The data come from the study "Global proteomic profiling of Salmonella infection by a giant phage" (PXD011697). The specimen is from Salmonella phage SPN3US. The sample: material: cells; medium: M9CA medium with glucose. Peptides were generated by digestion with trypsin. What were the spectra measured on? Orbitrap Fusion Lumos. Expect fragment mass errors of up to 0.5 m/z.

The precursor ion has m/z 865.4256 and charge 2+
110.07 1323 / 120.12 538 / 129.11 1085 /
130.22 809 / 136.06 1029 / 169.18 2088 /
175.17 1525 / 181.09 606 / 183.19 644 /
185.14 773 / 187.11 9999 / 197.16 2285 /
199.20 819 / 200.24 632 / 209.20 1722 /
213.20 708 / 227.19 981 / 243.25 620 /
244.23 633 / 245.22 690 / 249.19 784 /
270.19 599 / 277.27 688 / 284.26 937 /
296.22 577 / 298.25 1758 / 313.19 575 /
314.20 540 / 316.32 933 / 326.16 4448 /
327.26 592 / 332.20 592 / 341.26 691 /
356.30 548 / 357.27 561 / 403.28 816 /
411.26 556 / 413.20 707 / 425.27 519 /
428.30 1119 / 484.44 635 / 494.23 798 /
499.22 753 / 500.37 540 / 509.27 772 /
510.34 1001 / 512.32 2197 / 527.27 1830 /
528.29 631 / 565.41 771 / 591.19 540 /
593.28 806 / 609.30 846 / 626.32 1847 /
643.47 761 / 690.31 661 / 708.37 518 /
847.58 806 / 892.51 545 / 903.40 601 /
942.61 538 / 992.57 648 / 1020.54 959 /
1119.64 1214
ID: VLGC[+57.0215]YPSENVVPVEPA
Confidence: confident, 99%
PTMs: carbamidomethylation on C4 | Chemical formula: C77H120N18O25S | Explained intensity: 36% | Measured neutral mass: 1728.837 Da | Stretches of unproven order: V1-L2, C4-Y5, S7-N9, P12-V13, P15-A16
Ions assigned:
187.11: y2+
316.32: y3+
512.32: y5+
213.20: b2+
270.19: b3+
593.28: b5+
690.31: b6+
1020.54: b9+
1119.64: b10+
169.18: y2-H2O+
298.25: y3-H2O+
185.14: a2+
565.41: a5+
992.57: a9+
136.06: immonium Y